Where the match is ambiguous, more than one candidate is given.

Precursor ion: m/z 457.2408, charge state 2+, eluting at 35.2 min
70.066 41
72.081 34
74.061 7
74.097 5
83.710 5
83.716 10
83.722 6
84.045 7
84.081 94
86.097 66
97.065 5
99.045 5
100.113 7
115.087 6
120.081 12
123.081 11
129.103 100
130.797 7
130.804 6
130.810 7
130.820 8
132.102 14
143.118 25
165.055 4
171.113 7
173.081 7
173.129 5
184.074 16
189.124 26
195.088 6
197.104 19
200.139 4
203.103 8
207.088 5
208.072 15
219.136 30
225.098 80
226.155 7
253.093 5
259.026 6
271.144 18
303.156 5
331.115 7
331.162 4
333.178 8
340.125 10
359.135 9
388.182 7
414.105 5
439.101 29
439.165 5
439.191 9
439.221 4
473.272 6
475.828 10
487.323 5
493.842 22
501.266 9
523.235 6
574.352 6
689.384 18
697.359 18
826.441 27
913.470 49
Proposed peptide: SHDSKGIGL 99%
Formula: C38H64N12O14
Calculated monoisotopic mass: 912.4665 Da
Backbone bonds with an ion: 6 of 8
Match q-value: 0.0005
From protein: Trimethylguanosine synthase (TGS1, Q96RS0)
Position in protein: 74-82
Species: Homo sapiens
Measured neutral mass: 912.467 Da
Explained peaks: 84.081 = immonium K-NH3 | 86.097 = immonium L/I | 132.102 = y1 | 171.113 = y2-H2O | 189.124 = y2 | 197.104 = a2 | 207.088 = b2-H2O | 225.098 = b2 | 331.162 = int. DSK | 340.125 = b3 | 388.182 = int. DSKG | 487.323 = y5 | 574.352 = y6 | 689.384 = y7 | 826.441 = y8 | 913.470 = precursor

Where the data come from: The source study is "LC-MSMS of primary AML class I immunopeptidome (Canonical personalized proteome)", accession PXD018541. Taxonomy: Homo sapiens. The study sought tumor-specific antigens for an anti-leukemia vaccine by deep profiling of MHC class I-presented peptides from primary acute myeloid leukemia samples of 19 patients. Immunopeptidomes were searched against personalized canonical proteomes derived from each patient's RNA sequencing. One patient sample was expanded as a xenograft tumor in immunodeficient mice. Sample details: material: leukemic blasts; clinical group: acute myeloid leukemia; extract: MHC class I peptides. Enzyme field: none; sample not digested. Data were collected on Q Exactive HF.